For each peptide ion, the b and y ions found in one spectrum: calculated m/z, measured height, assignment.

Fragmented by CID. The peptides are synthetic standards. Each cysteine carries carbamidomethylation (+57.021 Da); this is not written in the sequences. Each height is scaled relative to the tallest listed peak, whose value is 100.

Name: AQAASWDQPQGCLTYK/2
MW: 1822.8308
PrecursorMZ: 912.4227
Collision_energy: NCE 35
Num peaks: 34
271.140 2 b3
310.176 3 y2
342.177 3 b4
411.224 8 y3
429.209 3 b5
483.739 1 y8^2
524.308 5 y4
547.769 1 y9^2
605.282 1 y10^2
615.289 6 b6
684.339 5 y5
698.322 1 y11^2
730.315 13 b7
741.360 18 y6
741.838 18 y12^2
777.356 5 y13^2
812.875 17 y14^2
858.374 25 b8
869.419 2 y7
876.904 1 y15^2
955.427 1 b9
966.471 100 y8
1083.485 7 b10
1094.530 24 y9
1140.507 2 b11
1209.557 37 y10
1300.537 4 b12
1395.636 22 y11
1413.622 7 b13
1482.668 24 y12
1514.669 6 b14
1553.705 6 y13
1624.742 4 y14
1677.733 6 b15

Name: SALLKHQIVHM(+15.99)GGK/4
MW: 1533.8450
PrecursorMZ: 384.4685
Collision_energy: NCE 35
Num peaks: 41
131.081 6 y3^2
147.113 1 y1
159.076 6 b2
204.599 1 y4^2
215.444 1 y6^3
217.471 1 b6^3
253.139 1 y7^3
257.173 1 b5^2
260.157 1 b7^3
261.156 1 y3
272.160 2 b3
273.129 1 y5^2
295.825 1 y8^3
297.852 1 b8^3
322.663 1 y6^2
325.703 2 b6^2
341.512 2 y9^3
376.561 3 b10^3
379.205 2 y7^2
385.245 1 b4
389.732 1 b7^2
408.191 1 y4
421.905 22 y11^3
425.573 1 b11^3
443.234 2 y8^2
444.580 1 b12^3
446.274 1 b8^2
459.599 100 y12^3
463.587 1 b13^3
483.278 8 y13^3
511.764 5 y9^2
545.250 1 y5
564.338 2 b10^2
575.811 2 y10^2
632.353 2 y11^2
637.856 1 b11^2
644.318 1 y6
650.398 1 b6
757.403 1 y7
778.457 1 b7
891.541 1 b8

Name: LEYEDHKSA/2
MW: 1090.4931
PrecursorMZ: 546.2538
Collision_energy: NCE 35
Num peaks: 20
177.087 4 y2
221.624 1 y4^2
243.134 54 b2
279.138 1 y5^2
305.182 9 y3
343.659 1 y6^2
406.197 6 b3
425.190 100 y7^2
442.241 22 y4
458.214 11 b7^2
489.712 14 y8^2
501.730 95 b8^2
535.240 10 b4
557.268 14 y5
650.267 8 b5
686.310 15 y6
787.326 17 b6
849.374 89 y7
915.421 25 b7
978.416 3 y8

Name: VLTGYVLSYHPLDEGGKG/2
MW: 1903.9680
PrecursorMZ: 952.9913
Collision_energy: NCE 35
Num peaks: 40
314.207 1 b3
318.177 5 y4
371.229 1 b4
447.220 15 y5
455.225 1 y9^2
534.292 11 b5
562.247 9 y6
567.303 1 b10^2
580.273 1 y11^2
633.361 13 b6
672.372 1 b12^2
675.331 7 y7
686.349 5 y13^2
746.445 8 b7
767.880 7 y14^2
772.384 100 y8
794.406 1 b14^2
796.391 15 y15^2
833.477 3 b8
846.915 57 y16^2
851.428 2 b16^2
903.457 8 y17^2
909.442 53 y9
915.475 5 b17^2
996.540 5 b9
1072.506 29 y10
1133.599 52 b10
1159.538 73 y11
1230.652 2 b11
1272.622 53 y12
1343.736 7 b12
1371.690 23 y13
1458.763 19 b13
1534.754 3 y14
1587.805 8 b14
1591.775 3 y15
1644.827 2 b15
1692.823 3 y16
1701.848 2 b16
1805.907 1 y17

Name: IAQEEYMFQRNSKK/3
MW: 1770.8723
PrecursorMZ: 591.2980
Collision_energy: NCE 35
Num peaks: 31
181.624 1 y3^2
185.128 5 b2
275.208 1 y2
313.187 4 b3
316.696 1 y5^2
362.240 1 y3
380.725 1 y6^2
442.230 3 b4
454.259 4 y7^2
476.283 2 y4
519.779 6 y8^2
571.272 2 b5
601.311 12 y9^2
632.384 1 y5
648.806 1 b10^2
665.832 14 y10^2
730.354 48 y11^2
734.336 1 b6
760.442 1 y6
794.383 100 y12^2
813.391 3 b13^2
829.901 54 y13^2
865.376 1 b7
907.511 1 y7
1012.444 1 b8
1038.551 1 y8
1140.503 1 b9
1201.615 1 y9
1296.604 1 b10
1410.647 1 b11
1497.679 1 b12